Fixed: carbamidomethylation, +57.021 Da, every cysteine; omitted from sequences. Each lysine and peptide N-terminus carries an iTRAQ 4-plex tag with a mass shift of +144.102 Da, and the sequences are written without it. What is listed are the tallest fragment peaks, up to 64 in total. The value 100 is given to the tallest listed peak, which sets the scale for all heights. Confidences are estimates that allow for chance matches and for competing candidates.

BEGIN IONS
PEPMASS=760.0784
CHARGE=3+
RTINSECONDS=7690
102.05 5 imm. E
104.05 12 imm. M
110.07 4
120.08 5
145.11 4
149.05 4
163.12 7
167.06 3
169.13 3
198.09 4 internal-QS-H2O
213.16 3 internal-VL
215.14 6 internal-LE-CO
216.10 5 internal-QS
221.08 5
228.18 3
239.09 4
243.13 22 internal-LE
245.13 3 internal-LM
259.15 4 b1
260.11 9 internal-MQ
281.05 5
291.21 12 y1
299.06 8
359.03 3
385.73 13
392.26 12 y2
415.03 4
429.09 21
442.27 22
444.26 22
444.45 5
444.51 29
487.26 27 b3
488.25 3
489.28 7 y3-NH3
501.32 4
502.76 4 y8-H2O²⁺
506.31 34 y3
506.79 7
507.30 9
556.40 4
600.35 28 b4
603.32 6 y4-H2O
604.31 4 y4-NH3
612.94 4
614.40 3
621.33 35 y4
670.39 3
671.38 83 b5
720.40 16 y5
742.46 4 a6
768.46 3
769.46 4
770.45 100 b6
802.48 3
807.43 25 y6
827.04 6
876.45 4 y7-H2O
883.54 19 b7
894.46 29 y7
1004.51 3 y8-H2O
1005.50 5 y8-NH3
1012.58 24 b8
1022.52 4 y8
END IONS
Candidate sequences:
  NLDLAVLELMQSSVDNTK 99%
PTMs: only the fixed ones
Elemental formula: C92[13C]6H168N24[15N]2O33S
Theoretical neutral mass: 2277.2130 Da
Cleavages seen: 15 of 17
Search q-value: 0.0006
From protein: DNA-dependent protein kinase catalytic subunit (PRKDC, P78527)
Position in protein: 1574-1591
Neutral mass: 2277.213 Da
Residues the ladder does not order: L2-D3, L9-M10

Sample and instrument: In terms of species, the sample is from Homo sapiens. Sample conditions: strain: HCT116; material: cells; health: colorectal cancer; itraq mix: metastatic clone (116, 117) vs non-metastatic parent clone (114, 115). The protein sample was treated with trypsin for digestion. Data acquired on LTQ Orbitrap Velos.